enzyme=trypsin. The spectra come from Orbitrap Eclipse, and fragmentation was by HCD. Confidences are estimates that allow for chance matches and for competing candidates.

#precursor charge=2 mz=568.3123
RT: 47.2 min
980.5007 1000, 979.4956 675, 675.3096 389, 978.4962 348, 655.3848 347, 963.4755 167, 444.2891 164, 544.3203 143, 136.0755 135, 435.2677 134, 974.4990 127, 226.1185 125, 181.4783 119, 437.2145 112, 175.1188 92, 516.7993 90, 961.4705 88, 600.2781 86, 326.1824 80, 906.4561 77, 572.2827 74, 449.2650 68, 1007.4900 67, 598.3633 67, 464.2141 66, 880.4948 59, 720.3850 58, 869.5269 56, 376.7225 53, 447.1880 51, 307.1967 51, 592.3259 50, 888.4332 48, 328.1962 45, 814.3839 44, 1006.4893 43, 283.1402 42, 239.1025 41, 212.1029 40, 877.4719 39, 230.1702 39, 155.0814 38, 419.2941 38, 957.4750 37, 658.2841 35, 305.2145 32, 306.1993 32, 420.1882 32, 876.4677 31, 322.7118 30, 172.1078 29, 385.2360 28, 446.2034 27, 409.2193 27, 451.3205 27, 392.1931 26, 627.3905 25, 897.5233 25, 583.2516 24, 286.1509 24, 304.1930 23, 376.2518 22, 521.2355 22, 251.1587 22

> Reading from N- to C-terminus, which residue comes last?
Residue: glycine (G).

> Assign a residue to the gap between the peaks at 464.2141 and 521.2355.
It works out to 57.0214, which fits glycine (G) (residue mass 57.0215).

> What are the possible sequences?
(+304.21)-RPGGPQYG
P(correct): 0.98

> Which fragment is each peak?
136.0755 → imm. Y
212.1029 → PGG internal
239.1025 → y2
283.1402 → GPQ internal
305.2145 → whole tag
328.1962 → b4-NH3++
376.7225 → b5-NH3++
385.2360 → b5++
437.2145 → PGGPQ internal
446.2034 → y4-H2O
447.1880 → y4-NH3
449.2650 → b6++
464.2141 → y4
521.2355 → y5
598.3633 → b3-NH3
600.2781 → PGGPQY internal
655.3848 → b4-NH3
658.2841 → y7-NH3
675.3096 → y7
869.5269 → a6
880.4948 → b6-NH3
897.5233 → b6